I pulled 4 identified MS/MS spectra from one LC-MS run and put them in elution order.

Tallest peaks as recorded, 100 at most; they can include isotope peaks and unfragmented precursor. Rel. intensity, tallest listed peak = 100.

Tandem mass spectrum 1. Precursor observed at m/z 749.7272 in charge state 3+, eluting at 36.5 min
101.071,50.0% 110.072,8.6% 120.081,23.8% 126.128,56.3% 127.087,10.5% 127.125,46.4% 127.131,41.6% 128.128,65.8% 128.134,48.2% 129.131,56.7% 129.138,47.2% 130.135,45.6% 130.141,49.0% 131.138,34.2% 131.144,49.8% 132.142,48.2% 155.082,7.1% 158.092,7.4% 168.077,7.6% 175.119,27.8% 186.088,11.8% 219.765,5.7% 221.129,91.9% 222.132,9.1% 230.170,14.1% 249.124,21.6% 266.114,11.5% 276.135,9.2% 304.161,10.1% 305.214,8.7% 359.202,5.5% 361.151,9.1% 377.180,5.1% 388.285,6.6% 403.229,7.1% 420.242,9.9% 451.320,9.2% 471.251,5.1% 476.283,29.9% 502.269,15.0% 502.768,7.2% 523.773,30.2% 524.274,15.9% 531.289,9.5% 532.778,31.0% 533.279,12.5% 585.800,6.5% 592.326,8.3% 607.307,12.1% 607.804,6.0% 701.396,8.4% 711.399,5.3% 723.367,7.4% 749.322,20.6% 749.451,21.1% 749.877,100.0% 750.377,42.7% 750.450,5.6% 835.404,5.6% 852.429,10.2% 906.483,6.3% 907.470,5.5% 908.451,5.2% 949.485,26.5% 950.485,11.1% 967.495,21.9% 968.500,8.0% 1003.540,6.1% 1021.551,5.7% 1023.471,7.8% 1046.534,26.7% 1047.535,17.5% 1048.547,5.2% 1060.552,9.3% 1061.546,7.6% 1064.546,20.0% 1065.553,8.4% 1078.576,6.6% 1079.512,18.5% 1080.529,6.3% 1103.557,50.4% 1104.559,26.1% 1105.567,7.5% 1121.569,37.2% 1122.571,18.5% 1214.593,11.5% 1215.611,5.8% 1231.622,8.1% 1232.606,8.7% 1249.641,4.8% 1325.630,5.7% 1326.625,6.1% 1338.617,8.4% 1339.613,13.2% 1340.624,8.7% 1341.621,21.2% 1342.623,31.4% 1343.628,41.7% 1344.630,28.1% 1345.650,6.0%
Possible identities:
1. [+42.0106]-AEEHK[+304.2071]HEESIMEK[+304.2071], 0.90
Modified residues: acetylation on the N-terminus, a TMTpro tag on K5 and a TMTpro tag on K13 | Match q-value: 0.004
Interpreted peaks: imm. H = 110.07 | reporter = 126.13 | reporter = 127.13 | reporter = 127.13 | reporter = 128.13 | reporter = 128.13 | reporter = 129.13 | reporter = 129.14 | reporter = 130.14 | reporter = 130.14 | reporter = 131.14 | reporter = 131.14 | reporter = 132.14 | whole tag = 305.21 | y1 = 451.32 | b5++ = 471.25 | y3 = 711.40 | b6-H2O = 1060.55 | b6-H2O 13C = 1061.55 | b6 = 1078.58

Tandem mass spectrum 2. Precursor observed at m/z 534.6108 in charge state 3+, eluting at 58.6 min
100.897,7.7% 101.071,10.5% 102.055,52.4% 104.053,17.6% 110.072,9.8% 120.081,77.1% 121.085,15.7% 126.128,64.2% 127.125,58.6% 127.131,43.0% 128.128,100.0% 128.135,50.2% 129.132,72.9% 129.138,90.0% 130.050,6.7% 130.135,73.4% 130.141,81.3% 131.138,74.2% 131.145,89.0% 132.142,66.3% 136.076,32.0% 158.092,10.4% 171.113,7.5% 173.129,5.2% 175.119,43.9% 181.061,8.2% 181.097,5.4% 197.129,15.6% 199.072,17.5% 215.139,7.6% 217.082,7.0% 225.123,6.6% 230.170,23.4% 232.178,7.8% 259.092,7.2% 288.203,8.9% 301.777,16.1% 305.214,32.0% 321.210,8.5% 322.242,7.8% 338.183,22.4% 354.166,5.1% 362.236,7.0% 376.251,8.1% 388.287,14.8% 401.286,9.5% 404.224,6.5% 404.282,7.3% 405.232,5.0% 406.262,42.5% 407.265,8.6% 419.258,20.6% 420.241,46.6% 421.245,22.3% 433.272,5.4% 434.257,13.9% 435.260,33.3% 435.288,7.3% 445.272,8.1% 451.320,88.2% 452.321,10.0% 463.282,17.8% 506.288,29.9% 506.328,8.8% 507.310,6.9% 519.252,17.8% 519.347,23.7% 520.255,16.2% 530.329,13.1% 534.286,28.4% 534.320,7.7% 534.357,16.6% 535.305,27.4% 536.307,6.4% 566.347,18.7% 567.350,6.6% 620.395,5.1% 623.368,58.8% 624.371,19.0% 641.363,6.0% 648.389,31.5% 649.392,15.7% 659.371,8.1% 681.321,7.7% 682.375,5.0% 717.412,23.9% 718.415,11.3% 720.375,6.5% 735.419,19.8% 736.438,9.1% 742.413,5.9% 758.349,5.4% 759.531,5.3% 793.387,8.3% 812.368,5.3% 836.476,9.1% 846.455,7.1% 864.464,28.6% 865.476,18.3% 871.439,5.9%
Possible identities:
1. [+304.2071]-TEFNM[+15.9949]EEILR, 0.99
Modified residues: a TMTpro tag on the N-terminus and oxidation on M5 | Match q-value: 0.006
Interpreted peaks: imm. E = 102.06 | imm. M = 104.05 | imm. F = 120.08 | imm. F 13C = 121.09 | reporter = 126.13 | reporter = 127.13 | reporter = 127.13 | reporter = 128.13 | reporter = 128.14 | reporter = 129.13 | reporter = 129.14 | reporter = 130.14 | reporter = 130.14 | reporter = 131.14 | reporter = 131.15 | reporter = 132.14 | y1-NH3 = 158.09 | y1 = 175.12 | y2 = 288.20 | whole tag = 305.21 | y3 = 401.29 | b1 = 406.26 | b1 13C = 407.27 | a2 = 507.31 | y4 = 530.33 | y5-H2O = 641.36 | y5 = 659.37 | b3 = 682.38 | y6-CH4SO = 742.41

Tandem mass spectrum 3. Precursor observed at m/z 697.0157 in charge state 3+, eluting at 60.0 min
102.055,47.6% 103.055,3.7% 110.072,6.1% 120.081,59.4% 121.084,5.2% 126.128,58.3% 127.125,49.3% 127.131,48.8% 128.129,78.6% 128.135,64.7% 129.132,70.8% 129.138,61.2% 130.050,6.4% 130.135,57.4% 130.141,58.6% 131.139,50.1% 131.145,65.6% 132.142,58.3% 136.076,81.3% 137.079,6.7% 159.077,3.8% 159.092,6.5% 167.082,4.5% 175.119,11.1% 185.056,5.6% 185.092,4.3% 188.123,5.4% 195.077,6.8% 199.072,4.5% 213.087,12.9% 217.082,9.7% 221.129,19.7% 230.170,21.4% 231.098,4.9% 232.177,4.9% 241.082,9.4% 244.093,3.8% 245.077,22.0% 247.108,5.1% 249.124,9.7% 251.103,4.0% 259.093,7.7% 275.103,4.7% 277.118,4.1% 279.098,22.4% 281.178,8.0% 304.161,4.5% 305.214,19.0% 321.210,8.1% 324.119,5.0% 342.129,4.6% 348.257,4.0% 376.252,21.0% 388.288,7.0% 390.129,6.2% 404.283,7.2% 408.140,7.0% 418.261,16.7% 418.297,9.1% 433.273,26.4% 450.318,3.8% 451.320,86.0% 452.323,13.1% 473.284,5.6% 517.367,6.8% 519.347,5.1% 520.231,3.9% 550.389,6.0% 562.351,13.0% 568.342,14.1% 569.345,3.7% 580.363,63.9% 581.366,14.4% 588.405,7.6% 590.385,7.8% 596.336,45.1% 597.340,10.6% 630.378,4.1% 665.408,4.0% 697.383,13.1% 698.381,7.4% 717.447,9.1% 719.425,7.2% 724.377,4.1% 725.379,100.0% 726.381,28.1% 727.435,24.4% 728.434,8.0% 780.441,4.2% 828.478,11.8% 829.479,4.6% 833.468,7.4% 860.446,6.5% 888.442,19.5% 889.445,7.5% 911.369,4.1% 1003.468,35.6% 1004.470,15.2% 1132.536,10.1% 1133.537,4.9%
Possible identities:
1. [+304.2071]-AGYEYDEETFEK[+304.2071], 0.99
Modified residues: a TMTpro tag on the N-terminus and a TMTpro tag on K12 | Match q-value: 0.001 | Source protein: (thale cress) hypothetical protein (At5g44730, A0A178UJ81) | Protein's organism: Arabidopsis thaliana
Interpreted peaks: imm. E = 102.06 | imm. F = 120.08 | imm. F 13C = 121.08 | reporter = 126.13 | reporter = 127.13 | reporter = 127.13 | reporter = 128.13 | reporter = 128.14 | reporter = 129.13 | reporter = 129.14 | reporter = 130.14 | reporter = 130.14 | reporter = 131.14 | reporter = 131.15 | reporter = 132.14 | imm. Y = 136.08 | imm. Y 13C = 137.08 | ET-H2O internal = 213.09 | DE-CO internal = 217.08 | TF-CO internal = 221.13 | ET internal = 231.10 | EE-H2O internal = 241.08 | DE internal = 245.08 | TF internal = 249.12 | YD-CO internal = 251.10 | EE internal = 259.09 | FE internal = 277.12 | YD internal = 279.10 | whole tag = 305.21 | a1 = 348.26 | b1 = 376.25 | EYD-H2O internal = 390.13 | EYD internal = 408.14 | b2 = 433.27 | y1 = 451.32 | y1 13C = 452.32 | y2-H2O = 562.35 | a3 = 568.34 | a3 13C = 569.35 | y2 = 580.36 | y2 13C = 581.37 | b3 = 596.34 | b3 13C = 597.34 | a4 = 697.38 | a4 13C = 698.38 | b4 = 725.38 | b4 13C = 726.38 | y3 = 727.44 | y3 13C = 728.43 | y4 = 828.48 | y4 13C = 829.48 | a5 = 860.45 | b5 = 888.44 | b5 13C = 889.45 | b6 = 1003.47 | b6 13C = 1004.47

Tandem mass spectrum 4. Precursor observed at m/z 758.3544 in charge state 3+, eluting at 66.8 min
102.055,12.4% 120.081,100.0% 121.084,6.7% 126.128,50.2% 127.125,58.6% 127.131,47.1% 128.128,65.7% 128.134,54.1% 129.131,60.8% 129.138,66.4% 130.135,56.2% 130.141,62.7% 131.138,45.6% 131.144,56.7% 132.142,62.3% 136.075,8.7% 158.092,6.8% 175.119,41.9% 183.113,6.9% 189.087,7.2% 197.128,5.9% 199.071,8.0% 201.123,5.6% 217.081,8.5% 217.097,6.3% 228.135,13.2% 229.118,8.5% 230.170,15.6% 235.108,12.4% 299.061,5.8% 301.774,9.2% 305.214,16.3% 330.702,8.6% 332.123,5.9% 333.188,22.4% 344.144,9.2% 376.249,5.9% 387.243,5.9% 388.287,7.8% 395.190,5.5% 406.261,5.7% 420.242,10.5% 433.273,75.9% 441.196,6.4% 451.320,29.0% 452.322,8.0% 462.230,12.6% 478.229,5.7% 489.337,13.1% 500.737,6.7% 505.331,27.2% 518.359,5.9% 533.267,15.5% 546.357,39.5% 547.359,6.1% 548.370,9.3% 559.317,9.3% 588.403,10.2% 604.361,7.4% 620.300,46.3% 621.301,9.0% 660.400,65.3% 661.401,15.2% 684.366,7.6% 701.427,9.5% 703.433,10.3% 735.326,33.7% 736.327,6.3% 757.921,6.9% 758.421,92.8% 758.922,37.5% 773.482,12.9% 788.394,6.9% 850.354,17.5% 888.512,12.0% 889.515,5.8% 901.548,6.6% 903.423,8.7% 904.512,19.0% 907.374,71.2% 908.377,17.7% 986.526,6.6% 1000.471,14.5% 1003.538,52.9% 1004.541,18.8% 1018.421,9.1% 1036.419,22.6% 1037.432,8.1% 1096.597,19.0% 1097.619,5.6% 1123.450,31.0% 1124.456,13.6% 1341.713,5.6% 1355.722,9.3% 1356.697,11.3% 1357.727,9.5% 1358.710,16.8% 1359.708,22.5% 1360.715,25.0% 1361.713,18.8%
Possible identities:
1. [+304.2071]-QLNLDDFSEGDDSAESAR, 0.99
Modified residues: a TMTpro tag on the N-terminus | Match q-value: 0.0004
Interpreted peaks: imm. E = 102.06 | imm. F = 120.08 | imm. F 13C = 121.08 | reporter = 126.13 | reporter = 127.13 | reporter = 127.13 | reporter = 128.13 | reporter = 128.13 | reporter = 129.13 | reporter = 129.14 | reporter = 130.14 | reporter = 130.14 | reporter = 131.14 | reporter = 131.14 | reporter = 132.14 | y1-NH3 = 158.09 | y1 = 175.12 | SE-CO internal = 189.09 | SE-H2O internal = 199.07 | LD-CO internal = 201.12 | SE internal = 217.08 | FS-H2O internal = 217.10 | LN internal = 228.14 | LD internal = 229.12 | FS internal = 235.11 | whole tag = 305.21 | y3 = 333.19 | LDD internal = 344.14 | b1 = 433.27 | y4 = 462.23 | a2 = 518.36 | y5 = 533.27 | b2 = 546.36 | b2 13C = 547.36 | y6 = 620.30 | y6 13C = 621.30 | b3 = 660.40 | b3 13C = 661.40 | y7 = 735.33 | y7 13C = 736.33 | b4 = 773.48 | y8 = 850.35 | b5 = 888.51 | b5 13C = 889.52 | y9 = 907.37 | y9 13C = 908.38 | b6 = 1003.54 | b6 13C = 1004.54 | y10 = 1036.42 | y10 13C = 1037.43 | y11 = 1123.45 | y11 13C = 1124.46

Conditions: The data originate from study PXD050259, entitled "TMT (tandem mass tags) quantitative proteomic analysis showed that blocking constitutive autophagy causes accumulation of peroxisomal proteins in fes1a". Sample source (organism): Arabidopsis thaliana. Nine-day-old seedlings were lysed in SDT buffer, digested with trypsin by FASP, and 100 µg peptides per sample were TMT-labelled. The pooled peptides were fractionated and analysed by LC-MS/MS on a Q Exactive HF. Cleavage enzyme: trypsin. MS2 spectra: HCD, acquired on Q Exactive HF.